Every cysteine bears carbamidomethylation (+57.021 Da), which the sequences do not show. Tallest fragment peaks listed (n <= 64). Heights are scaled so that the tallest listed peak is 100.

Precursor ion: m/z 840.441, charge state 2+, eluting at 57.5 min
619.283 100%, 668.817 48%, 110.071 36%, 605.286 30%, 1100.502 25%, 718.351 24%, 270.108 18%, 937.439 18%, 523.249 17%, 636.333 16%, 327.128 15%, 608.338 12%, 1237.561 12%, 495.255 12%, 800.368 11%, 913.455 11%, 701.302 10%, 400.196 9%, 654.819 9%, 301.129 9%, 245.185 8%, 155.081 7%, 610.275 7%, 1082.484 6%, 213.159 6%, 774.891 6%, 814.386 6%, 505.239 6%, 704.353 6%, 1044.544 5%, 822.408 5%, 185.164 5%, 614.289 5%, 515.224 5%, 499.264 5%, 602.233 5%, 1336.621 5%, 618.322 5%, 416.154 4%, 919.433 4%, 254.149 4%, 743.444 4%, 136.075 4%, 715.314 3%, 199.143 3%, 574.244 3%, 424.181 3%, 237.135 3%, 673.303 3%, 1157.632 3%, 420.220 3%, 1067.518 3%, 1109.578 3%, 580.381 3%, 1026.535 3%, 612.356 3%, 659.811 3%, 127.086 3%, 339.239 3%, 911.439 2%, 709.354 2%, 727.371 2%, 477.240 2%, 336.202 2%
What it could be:
1. PGDGPVIWDYHVVLL [99%]
Elemental formula: C81H118N18O21
Monoisotopic mass: 1678.8719 Da
Bonds covered: 13 of 14
Order not fixed by the main ion series: P1-G2
Explained peaks:
619.28,b11(2+)
668.82,b12(2+)
110.07,imm(H)
1100.50,b10
718.35,b13(2+)
270.11,b3
937.44,b9
523.25,b6
636.33,b7
327.13,b4
608.34,a7
1237.56,b11
495.26,a6
400.20,YHV internal
301.13,YH internal
245.19,y2
155.08,b2
610.28,b11-18(2+)
1082.48,b10-18
213.16,VI internal
774.89,b14(2+)
505.24,b6-18
1044.54,y8
822.41,b8
185.16,VI-28 internal
515.22,DYHV internal
499.26,YHVV internal
602.23,WDYH internal
1336.62,b12
618.32,b7-18
416.15,DYH internal
919.43,b9-18
254.15,GPV internal
743.44,y6
136.08,imm(Y)
199.14,VV internal
424.18,b5
237.14,HV internal
1157.63,y9
580.38,y5
1026.54,y8-18
659.81,b12-18(2+)
127.09,a2
336.20,HVV internal

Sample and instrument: The sample analysed here came from Homo sapiens. The fragmentation method was HCD.